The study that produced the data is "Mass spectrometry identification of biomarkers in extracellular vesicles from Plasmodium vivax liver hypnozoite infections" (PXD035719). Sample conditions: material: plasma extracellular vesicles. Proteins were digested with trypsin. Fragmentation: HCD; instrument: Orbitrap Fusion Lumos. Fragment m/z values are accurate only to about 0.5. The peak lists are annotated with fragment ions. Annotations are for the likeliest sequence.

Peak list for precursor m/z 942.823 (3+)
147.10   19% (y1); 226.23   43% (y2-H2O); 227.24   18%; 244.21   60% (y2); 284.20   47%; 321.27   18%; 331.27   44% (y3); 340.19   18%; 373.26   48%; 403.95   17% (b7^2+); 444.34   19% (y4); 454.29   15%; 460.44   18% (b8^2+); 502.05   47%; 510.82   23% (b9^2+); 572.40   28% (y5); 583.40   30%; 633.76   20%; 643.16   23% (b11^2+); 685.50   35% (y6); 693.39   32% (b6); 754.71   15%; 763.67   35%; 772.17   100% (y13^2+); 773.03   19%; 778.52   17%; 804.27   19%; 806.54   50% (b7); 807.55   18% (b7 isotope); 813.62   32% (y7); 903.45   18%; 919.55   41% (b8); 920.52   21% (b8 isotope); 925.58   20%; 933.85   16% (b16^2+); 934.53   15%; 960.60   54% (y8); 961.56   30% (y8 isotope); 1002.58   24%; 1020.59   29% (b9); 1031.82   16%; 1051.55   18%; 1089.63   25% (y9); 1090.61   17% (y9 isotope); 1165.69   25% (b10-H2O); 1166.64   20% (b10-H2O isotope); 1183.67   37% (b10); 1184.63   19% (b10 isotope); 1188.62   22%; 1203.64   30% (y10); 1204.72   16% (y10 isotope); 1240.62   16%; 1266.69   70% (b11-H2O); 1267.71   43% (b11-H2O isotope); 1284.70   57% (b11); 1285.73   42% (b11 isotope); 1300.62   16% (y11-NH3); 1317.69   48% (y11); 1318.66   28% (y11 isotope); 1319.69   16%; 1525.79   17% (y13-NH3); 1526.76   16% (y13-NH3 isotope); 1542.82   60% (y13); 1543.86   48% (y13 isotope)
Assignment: FTHLGHILTYTPQNNEFQLQLSPK (confident)
Modified residues: none
Molecular formula: C130H196N34O37
Monoisotopic mass: 2825.4501 Da
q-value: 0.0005
Neutral mass: 2825.447 Da